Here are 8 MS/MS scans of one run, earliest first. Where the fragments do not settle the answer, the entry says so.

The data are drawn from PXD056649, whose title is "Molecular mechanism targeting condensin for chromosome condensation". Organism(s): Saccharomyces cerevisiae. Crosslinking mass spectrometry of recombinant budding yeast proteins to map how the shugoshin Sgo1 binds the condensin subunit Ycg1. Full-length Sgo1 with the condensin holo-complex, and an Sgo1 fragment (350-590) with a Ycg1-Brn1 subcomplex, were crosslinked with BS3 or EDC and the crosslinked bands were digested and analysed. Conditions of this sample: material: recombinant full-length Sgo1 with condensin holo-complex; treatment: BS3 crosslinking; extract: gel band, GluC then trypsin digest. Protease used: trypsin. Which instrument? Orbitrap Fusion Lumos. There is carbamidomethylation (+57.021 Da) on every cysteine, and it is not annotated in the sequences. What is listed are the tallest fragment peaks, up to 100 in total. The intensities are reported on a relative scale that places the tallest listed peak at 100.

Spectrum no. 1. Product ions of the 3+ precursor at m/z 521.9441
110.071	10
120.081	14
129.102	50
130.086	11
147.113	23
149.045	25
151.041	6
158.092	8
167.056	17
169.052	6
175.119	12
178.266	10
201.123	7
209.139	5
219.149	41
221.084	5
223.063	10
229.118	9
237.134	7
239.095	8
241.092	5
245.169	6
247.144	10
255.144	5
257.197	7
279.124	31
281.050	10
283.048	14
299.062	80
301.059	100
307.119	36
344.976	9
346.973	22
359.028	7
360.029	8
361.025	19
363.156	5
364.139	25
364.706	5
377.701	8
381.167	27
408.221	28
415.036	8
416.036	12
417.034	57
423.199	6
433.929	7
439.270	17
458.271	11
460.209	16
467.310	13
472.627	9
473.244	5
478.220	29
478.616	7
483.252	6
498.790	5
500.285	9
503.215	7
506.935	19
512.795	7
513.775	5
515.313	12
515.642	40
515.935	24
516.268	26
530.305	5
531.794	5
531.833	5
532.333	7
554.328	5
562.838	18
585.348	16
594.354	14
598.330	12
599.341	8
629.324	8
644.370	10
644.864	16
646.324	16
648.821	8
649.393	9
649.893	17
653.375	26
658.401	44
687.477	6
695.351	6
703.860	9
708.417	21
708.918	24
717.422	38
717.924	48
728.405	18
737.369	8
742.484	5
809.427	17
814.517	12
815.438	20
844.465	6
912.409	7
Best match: RENTPRPNPTQPR with an M+1 precursor
Confidence: 75%
What each peak is: 158.092: y1-NH3 | 175.119: y1 | 255.144: y2-NH3 | 377.701: b6++ | 483.252: b8++ | 515.935: parent-NH3+++ | 516.268: parent-NH3+++ isotope | 531.794: y9++ | 598.330: y5 | 646.324: b11++ | 695.351: y6-NH3 | 703.860: y12++ | 737.369: b6-NH3 | 809.427: y7

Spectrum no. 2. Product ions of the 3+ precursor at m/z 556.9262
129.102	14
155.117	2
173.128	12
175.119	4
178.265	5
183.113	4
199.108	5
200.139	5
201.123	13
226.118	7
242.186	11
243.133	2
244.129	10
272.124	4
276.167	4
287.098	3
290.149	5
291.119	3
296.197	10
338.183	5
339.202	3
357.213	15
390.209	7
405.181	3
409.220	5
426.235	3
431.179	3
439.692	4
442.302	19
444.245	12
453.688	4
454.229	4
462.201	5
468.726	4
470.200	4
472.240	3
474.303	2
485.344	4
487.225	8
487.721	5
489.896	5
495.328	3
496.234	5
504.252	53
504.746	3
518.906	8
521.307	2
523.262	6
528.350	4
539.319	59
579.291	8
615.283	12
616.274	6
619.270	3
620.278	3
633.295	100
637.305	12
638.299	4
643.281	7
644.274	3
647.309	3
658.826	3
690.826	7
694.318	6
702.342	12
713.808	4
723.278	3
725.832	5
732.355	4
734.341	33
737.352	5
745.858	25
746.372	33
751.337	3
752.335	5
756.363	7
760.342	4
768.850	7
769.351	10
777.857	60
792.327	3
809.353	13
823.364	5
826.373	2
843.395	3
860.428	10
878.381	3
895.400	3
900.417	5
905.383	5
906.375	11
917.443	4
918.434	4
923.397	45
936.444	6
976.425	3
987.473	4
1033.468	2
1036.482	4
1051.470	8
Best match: ISHANNN[Deamidated]GNIENNTR
Confidence: 90%
Not ruled out: ISHANN[Deamidated]NGNIENNTR (5%)
Too few site-determining ions to place the modification firmly.
What each peak is (first sequence): 173.128: a2 | 175.119: y1 | 183.113: b2-H2O | 201.123: b2 | 243.133: int(IE) | 276.167: y2 | 287.098: int(NN[Deamidated]G) | 338.183: b3 | 390.209: y3 | 405.181: b8++ | 409.220: b4 | 453.688: b9-NH3++ | 462.201: b9++ | 487.225: y4-NH3 | 504.252: y4 | 523.262: b5 | 615.283: y5-H2O | 616.274: y5-NH3 | 620.278: b6-NH3 | 633.295: y5 | 637.305: b6 | 752.335: b7 | 792.327: b8-NH3 | 809.353: b8 | 843.395: y7-NH3 | 860.428: y7 | 895.400: a9 | 900.417: y8-NH3 | 905.383: b9-H2O | 906.375: b9-NH3 | 917.443: y8 | 923.397: b9 | 1036.482: b10

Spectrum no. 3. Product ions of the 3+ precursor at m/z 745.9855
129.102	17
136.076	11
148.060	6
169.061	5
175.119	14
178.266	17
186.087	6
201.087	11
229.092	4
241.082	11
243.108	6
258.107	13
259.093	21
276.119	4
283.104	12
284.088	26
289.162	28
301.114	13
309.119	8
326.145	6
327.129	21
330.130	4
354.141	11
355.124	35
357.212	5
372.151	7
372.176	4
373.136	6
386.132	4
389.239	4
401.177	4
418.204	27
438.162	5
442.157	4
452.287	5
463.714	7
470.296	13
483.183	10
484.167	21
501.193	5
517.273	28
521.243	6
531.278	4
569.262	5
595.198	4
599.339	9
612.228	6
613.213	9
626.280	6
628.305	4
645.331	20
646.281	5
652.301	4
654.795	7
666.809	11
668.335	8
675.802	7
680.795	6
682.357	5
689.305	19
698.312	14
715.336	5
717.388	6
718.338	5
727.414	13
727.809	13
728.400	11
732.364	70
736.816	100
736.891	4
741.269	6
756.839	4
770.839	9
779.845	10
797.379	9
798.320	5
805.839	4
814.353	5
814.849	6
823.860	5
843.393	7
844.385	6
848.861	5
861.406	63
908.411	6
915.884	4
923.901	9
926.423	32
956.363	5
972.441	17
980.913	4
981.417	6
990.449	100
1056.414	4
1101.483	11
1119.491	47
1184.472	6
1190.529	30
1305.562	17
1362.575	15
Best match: KSDVTHEEPNNGSYSSNNQE
Confidence: 99%
What each peak is: 136.076: imm Y | 148.060: y1 | 258.107: y2-H2O | 259.093: y2-NH3 | 276.119: y2 | 326.145: int(PNN) | 372.151: y3-H2O | 373.136: y3-NH3 | 463.714: b8++ | 531.278: b5 | 569.262: b10++ | 626.280: b11++ | 646.281: b12-NH3++ | 654.795: b12++ | 668.335: b6 | 689.305: b13-H2O++ | 698.312: b13++ | 770.839: b14-H2O++ | 779.845: b14++ | 797.379: b7 | 814.353: b15-H2O++ | 814.849: b15-NH3++ | 908.411: b8-H2O | 923.901: b17++ | 926.423: b8 | 980.913: b18++ | 981.417: b18++ isotope

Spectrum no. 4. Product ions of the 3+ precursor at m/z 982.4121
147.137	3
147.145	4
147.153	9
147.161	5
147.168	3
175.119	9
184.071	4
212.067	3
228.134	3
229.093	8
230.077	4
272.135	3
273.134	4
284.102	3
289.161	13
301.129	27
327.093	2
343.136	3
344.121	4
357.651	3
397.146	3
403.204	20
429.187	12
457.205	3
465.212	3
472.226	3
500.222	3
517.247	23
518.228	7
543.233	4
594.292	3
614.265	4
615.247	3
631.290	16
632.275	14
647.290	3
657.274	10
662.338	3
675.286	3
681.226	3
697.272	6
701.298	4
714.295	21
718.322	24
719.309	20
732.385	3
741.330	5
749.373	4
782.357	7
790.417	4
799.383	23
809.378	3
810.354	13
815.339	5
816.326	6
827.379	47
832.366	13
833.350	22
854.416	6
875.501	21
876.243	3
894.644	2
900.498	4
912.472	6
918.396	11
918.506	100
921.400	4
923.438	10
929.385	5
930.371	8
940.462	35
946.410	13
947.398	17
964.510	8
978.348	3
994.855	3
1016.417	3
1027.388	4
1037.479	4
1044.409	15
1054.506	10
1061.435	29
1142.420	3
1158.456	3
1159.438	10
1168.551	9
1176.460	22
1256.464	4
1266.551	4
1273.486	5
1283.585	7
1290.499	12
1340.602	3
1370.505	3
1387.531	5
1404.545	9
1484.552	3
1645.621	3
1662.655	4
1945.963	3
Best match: YHQNNGIINNDGSNNNDNNNSN[Deamidated]NNNR
Confidence: 40%
Not ruled out: YHQNNGIINNDGSNNNDN[Deamidated]NNSNNNNR (20%); YHQNNGIINNDGSNNNDNNN[Deamidated]SNNNNR (15%); YHQNNGIINNDGSNNNDNN[Deamidated]NSNNNNR (15%)
Too few site-determining ions to place the modification firmly.
What each peak is (first sequence): 175.119: y1 | 228.134: int(IN) | 229.093: int(NN) | 230.077: int(ND) | 272.135: y2-NH3 | 273.134: a2 | 289.161: y2 | 301.129: b2 | 343.136: int(NNN) | 344.121: int(NND) | 357.651: b6++ | 403.204: y3 | 429.187: b3 | 457.205: int(INND) | 500.222: y4-NH3 | 517.247: y4 | 543.233: b4 | 615.247: y5-NH3 | 632.275: y5 | 657.274: b5 | 697.272: b6-NH3 | 701.298: y6-H2O | 714.295: b6 | 719.309: y6 | 799.383: a7 | 810.354: b7-NH3 | 815.339: y7-H2O | 816.326: y7-NH3 | 827.379: b7 | 833.350: y7 | 912.472: a8 | 923.438: b8-NH3 | 929.385: y8-H2O | 930.371: y8-NH3 | 940.462: b8 | 947.398: y8 | 1037.479: b9-NH3 | 1044.409: y9-NH3 | 1054.506: b9 | 1061.435: y9 | 1158.456: y10-H2O | 1159.438: y10-NH3 | 1168.551: b10 | 1176.460: y10 | 1266.551: b11-NH3 | 1273.486: y11-NH3 | 1283.585: b11 | 1290.499: y11 | 1340.602: b12 | 1387.531: y12-NH3 | 1404.545: y12 | 1645.621: y15-NH3 | 1662.655: y15

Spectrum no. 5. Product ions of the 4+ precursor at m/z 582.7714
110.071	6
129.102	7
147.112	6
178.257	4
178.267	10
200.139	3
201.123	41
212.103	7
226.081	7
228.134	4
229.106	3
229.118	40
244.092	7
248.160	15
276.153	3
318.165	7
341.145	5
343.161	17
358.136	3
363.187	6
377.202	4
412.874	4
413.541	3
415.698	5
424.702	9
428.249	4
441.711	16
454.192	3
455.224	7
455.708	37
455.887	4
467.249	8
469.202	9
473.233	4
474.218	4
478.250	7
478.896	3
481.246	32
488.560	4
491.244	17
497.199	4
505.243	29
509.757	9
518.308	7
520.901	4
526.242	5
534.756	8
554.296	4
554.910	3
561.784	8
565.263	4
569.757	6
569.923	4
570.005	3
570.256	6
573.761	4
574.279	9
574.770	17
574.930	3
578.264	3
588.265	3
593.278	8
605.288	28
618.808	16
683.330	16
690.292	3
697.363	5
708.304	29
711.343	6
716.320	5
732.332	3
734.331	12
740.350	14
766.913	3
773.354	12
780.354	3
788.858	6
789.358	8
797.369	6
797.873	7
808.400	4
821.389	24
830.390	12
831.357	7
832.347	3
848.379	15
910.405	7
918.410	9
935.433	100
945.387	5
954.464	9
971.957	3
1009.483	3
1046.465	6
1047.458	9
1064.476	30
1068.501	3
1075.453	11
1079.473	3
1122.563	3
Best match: RFNHSMHVLNENNENQDTK with an M+1 precursor
Confidence: 99%
What each peak is: 110.071: imm H | 129.102: y1-H2O | 147.112: y1 | 248.160: y2 | 358.136: int(NEN) | 363.187: y3 | 412.874: b10+++ | 455.708: b7++ | 455.887: b11+++ | 473.233: y4-H2O | 474.218: y4-NH3 | 491.244: y4 | 505.243: b8++ | 561.784: b9++ | 574.930: b14+++ | 578.264: parent-NH3++++ | 588.265: y5-NH3 | 605.288: y5 | 618.808: b10++ | 683.330: b11++ | 716.320: y6-H2O | 734.331: y6 | 740.350: b12++ | 773.354: b6 | 788.858: b13-NH3++ | 789.358: b13-NH3++ isotope | 797.369: b13++ | 797.873: b13++ isotope | 848.379: y7 | 910.405: b7 | 945.387: y8-NH3 | 1009.483: b8 | 1122.563: b9

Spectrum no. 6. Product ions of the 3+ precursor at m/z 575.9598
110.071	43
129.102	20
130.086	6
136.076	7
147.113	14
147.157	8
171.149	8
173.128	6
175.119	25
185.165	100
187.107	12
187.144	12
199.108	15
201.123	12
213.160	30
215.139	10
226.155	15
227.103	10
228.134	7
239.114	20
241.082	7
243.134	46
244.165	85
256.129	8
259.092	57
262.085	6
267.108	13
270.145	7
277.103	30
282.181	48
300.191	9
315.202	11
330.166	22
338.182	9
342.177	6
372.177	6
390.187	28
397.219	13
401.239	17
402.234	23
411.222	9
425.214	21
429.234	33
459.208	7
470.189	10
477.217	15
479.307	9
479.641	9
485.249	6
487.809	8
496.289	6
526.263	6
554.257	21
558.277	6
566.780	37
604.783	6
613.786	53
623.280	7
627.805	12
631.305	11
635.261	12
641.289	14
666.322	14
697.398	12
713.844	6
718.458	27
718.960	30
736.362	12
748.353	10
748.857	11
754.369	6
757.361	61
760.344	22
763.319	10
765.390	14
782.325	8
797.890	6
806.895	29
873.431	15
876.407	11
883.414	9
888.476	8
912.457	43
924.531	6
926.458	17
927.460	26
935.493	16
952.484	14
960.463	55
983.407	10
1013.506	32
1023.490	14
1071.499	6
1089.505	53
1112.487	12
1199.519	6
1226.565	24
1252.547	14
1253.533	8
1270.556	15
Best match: IVSSIHESIENDSAPK
Confidence: 99%
What each peak is: 110.071: imm H | 129.102: y1-H2O | 130.086: y1-NH3 | 147.113: y1 | 173.128: int(SI-CO) | 185.165: a2 | 187.107: int(VS) | 201.123: int(SI) | 213.160: b2 | 215.139: int(IE-CO) | 226.155: y2-H2O | 239.114: int(HE-CO) | 243.134: int(IE) | 244.165: y2 | 256.129: int(SAP) | 267.108: int(HE) | 282.181: b3-H2O | 300.191: b3 | 315.202: y3 | 330.166: int(ESI) | 338.182: int(SIH) | 402.234: y4 | 425.214: int(SSIH) | 459.208: int(ESIE) | 604.783: y11-H2O++ | 613.786: y11++ | 631.305: y6 | 713.844: y13++ | 748.353: y14-H2O++ | 748.857: y14-H2O++ isotope | 757.361: y14++ | 760.344: y7 | 797.890: y15-H2O++ | 806.895: y15++ | 873.431: y8 | 960.463: y9 | 1071.499: y10-H2O | 1089.505: y10 | 1226.565: y11

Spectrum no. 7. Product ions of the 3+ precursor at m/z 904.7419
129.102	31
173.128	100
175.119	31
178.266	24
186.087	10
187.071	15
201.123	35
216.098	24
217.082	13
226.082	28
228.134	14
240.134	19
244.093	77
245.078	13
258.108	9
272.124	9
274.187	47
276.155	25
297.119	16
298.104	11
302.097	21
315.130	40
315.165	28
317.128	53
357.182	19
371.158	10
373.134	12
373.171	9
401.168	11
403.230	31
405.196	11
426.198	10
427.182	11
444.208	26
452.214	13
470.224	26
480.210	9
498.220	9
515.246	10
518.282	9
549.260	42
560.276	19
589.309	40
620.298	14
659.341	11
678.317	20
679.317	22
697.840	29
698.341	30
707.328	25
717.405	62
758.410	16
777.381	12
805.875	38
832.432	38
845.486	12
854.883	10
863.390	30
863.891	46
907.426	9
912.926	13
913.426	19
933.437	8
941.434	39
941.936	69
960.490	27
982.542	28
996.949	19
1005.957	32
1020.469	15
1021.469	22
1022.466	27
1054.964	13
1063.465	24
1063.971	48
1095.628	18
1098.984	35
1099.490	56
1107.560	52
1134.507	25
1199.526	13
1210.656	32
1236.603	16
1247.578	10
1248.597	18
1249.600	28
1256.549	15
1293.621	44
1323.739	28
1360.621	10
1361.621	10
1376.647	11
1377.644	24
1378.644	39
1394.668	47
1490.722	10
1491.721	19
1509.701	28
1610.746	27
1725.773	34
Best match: SLNEAADEGVDTDTGEFQDKWEVR with an M+1 precursor
Confidence: 99%
What each peak is: 173.128: a2 | 175.119: y1 | 187.071: int(AD) | 201.123: b2 | 216.098: int(NE-CO) | 217.082: int(DT) | 226.082: int(NE-H2O) | 228.134: int(LN) | 244.093: int(NE) | 245.078: int(DE) | 258.108: int(AAD) | 272.124: int(EAA) | 274.187: y2 | 297.119: int(NEA-H2O) | 302.097: int(DEG) | 315.130: int(NEA) | 315.165: b3 | 373.134: int(ADEG) | 373.171: int(GVDT) | 401.168: int(DEGV) | 403.230: y3 | 426.198: b4-H2O | 427.182: b4-NH3 | 444.208: b4 | 498.220: b5-NH3 | 515.246: b5 | 589.309: y4 | 697.840: y11++ | 698.341: y11++ isotope | 717.405: y5 | 805.875: y13++ | 832.432: y6 | 854.883: y14-NH3++ | 863.390: y14++ | 863.891: y14++ isotope | 912.926: y15++ | 913.426: y15++ isotope | 941.434: y16++ | 941.936: y16++ isotope | 960.490: y7 | 996.949: y17-H2O++ | 1005.957: y17++ | 1054.964: y18-NH3++ | 1063.465: y18++ | 1063.971: y18++ isotope | 1098.984: y19++ | 1099.490: y19++ isotope | 1107.560: y8 | 1134.507: y20++ | 1236.603: y9 | 1293.621: y10 | 1377.644: y11-NH3 | 1378.644: y11-NH3 isotope | 1394.668: y11 | 1509.701: y12 | 1610.746: y13 | 1725.773: y14

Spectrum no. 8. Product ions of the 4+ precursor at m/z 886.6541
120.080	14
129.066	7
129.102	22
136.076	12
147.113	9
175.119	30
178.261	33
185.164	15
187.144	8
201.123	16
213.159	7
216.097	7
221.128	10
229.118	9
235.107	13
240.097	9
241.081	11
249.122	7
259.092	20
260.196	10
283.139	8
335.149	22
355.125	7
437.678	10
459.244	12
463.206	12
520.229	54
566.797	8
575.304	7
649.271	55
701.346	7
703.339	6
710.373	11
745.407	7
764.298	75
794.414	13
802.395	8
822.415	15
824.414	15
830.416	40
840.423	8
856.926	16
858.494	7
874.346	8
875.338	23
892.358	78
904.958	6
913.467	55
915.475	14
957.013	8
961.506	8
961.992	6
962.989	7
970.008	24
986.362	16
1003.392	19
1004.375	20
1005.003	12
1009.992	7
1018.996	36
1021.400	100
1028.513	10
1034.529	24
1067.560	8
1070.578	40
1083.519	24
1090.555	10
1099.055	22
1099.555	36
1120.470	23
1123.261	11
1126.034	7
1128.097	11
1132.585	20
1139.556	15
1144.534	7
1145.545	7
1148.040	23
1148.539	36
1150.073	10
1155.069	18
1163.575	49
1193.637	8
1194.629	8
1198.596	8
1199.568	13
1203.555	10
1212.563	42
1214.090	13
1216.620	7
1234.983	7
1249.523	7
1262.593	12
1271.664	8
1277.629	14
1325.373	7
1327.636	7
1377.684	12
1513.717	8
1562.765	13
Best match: KVESQETLNDTIERS[Phospho]LIEEEVEQDEGQCR
Confidence: 70%
Not ruled out: KVESQETLNDT[Phospho]IERSLIEEEVEQDEGQCR (25%)
Too few site-determining ions to place the modification firmly.
What each peak is (first sequence): 175.119: y1 | 201.123: int(VE-CO) | 216.097: int(SQ) | 229.118: int(VE) | 241.081: int(EE-H2O) | 259.092: int(EE) | 335.149: y2 | 437.678: y7-H2O++ | 463.206: y3 | 520.229: y4 | 649.271: y5 | 701.346: b6 | 764.298: y6 | 802.395: b7 | 822.415: b14++ | 856.926: b15-H3PO4++ | 874.346: y7-H2O | 875.338: y7-NH3 | 892.358: y7 | 913.467: b16-H3PO4++ | 915.475: b8 | 970.008: b17-H3PO4++ | 1003.392: y8-H2O | 1004.375: y8-NH3 | 1009.992: b17-H2O++ | 1018.996: b17++ | 1021.400: y8 | 1034.529: b18-H3PO4++ | 1083.519: b18++ | 1099.055: b19-H3PO4++ | 1099.555: b19-H3PO4++ isotope | 1120.470: y9 | 1148.040: b19++ | 1148.539: b19++ isotope | 1163.575: b20-H3PO4++ | 1203.555: b20-H2O++ | 1212.563: b20++ | 1277.629: b22-H3PO4++